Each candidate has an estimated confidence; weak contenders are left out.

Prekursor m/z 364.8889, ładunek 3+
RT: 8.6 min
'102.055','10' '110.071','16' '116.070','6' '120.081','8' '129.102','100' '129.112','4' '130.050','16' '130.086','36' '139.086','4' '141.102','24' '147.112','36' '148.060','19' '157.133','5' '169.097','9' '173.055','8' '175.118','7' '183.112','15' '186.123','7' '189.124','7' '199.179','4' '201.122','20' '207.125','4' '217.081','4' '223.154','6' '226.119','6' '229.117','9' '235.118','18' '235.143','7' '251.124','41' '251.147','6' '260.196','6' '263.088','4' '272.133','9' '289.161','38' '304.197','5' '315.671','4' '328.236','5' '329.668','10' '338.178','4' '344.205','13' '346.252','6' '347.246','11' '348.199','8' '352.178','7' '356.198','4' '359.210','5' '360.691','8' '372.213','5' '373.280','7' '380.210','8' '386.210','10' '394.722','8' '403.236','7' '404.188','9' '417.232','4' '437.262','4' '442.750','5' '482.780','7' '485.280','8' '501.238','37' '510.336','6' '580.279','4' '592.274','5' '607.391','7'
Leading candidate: KGDK[+57.0215]PHLLK - about even, 50% or K[+57.0215]GDKPHLLK - less likely, 15% or KGD[+57.0215]KPHLLK - less likely, 5%
These differ only in where the modification sits.
Ion assignments, assuming the first: 147.112 [y1], 260.196 [y2], 373.280 [y3], 510.336 [y4], 607.391 [y5], 304.197 [y5^2], 482.780 [y8^2], 186.123 [b2], 360.691 [b6^2], 417.232 [b7^2], 129.102 [y1-18], 130.086 [y1-17], 169.097 [b2-17], 352.178 [b6-17^2], 359.210 [parent-17^3], 348.199 [int(PHL)], 110.071 [imm. H]

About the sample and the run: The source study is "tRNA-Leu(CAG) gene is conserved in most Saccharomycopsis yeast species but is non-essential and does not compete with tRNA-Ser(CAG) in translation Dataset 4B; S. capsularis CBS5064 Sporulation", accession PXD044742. Sample from Saccharomycopsis capsularis. Sample conditions: strain: CBS 5064; material: cells; treatment: sporulation conditions; medium: YM agar; time: 24 days at 25 °C. For digestion, trypsin was used. Mass spectrometer Q Exactive, fragmentation HCD.